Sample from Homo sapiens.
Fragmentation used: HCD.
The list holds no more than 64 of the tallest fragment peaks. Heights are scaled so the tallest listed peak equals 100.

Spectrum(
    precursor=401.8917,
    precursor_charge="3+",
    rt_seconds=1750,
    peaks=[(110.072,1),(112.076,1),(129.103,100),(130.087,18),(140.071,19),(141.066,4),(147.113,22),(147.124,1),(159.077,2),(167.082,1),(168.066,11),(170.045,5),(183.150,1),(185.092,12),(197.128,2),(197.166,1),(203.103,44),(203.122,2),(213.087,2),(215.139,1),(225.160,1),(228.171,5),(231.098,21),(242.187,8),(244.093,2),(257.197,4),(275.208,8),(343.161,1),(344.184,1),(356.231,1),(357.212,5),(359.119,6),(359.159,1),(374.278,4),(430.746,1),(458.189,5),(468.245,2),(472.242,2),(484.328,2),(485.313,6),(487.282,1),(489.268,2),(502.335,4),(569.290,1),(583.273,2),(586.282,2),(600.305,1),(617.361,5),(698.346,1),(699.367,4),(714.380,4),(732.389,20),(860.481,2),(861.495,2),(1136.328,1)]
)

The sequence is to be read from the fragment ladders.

Precursor neutral mass is 1202.653 Da (m/z 401.8917, charge state 3+).

y series | from C-terminus | start H2O + H+ (19.018):
y1 147.113: +128.095 = K
y2 275.208: +128.095 = K
y3 374.278: +99.070 = V
y4 502.335: +128.057 = Q
y5 617.361: +115.026 = D
y6 732.389: +115.028 = D
y7 860.481: +128.092 = K
Taking the last y ion from MH+ leaves 343.18 = a gap, left open

Beginning at a proton (1.007), read the b ions from the N-terminus:
b2 231.098: +230.091 = a gap that could be E + T, or M + V
b3 344.184: +113.086 = L/I

Result: <230.091>LKDDQVKK, incomplete where a mass is shown. Mass does not tell L from I, so L stands for either.

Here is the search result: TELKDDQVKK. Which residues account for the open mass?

230.091 = TE (calculated 230.090)
The whole peptide comes to 1202.651 Da, against 1202.653 measured.

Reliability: secure, 99%
Peak annotations:
y1-H2O: 129.10
y1-NH3: 130.09
y1: 147.11
a2: 203.10
b2-H2O: 213.09
int. VK: 228.17
b2: 231.10
int. LK: 242.19
int. DQ: 244.09
y2-H2O: 257.20
y2: 275.21
int. DQV: 343.16
b3: 344.18
int. QVK: 356.23
int. LKD: 357.21
int. DDQ: 359.12
int. KDD: 359.16
y3: 374.28
y7^2: 430.75
int. DDQV: 458.19
int. LKDD: 472.24
y4-H2O: 484.33
y4-NH3: 485.31
y4: 502.34
b5-H2O: 569.29
y5: 617.36
y6-H2O: 714.38
y6: 732.39
y7: 860.48